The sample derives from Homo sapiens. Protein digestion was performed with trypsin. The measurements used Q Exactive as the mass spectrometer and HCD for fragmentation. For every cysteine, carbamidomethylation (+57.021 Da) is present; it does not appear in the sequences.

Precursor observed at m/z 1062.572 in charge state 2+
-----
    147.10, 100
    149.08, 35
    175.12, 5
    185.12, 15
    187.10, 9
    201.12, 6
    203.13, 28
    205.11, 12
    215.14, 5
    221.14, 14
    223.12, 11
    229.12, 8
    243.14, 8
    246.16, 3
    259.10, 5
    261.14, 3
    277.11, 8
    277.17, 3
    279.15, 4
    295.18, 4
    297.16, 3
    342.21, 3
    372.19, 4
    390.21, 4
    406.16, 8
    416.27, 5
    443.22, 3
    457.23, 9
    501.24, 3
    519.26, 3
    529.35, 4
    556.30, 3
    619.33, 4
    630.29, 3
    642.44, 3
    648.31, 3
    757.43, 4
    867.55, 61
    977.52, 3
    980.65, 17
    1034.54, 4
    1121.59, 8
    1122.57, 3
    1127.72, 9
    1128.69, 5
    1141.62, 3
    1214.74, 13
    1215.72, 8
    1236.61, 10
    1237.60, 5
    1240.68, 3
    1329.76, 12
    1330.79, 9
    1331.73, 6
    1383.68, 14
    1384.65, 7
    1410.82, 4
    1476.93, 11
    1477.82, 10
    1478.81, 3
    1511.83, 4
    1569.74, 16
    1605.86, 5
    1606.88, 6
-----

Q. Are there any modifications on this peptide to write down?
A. None.

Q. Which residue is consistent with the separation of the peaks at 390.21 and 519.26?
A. The peaks are 129.05 apart, matching glutamate (E) with residue mass 129.04.

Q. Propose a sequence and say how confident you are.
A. ELFEEFDSFLPGAIIGIAR
Match probability: 0.99

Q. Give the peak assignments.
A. 867.55 y9, 980.65 y10, 1214.74 y12, 1329.76 y13, 1127.72 y11, 243.14 b2, 406.16 internal FEE, 215.14 a2, 1605.86 y15, 416.27 y4, 175.12 y1, 372.19 b3-H2O, 390.21 b3, 529.35 y5, 501.24 b4-H2O, 519.26 b4, 648.31 b5, 246.16 y2, 630.29 b5-H2O, 642.44 y6

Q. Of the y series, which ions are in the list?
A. y1, y2, y4, y5, y6, y9, y10, y11, y12, y13 and y15.

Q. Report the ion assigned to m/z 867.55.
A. At m/z 867.55: y9, corresponding to the last 9 residues (PGAIIGIAR), charge 1+.

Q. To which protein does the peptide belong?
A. Xyloside xylosyltransferase 1 (XXYLT1, Q8NBI6), residues 237 to 255.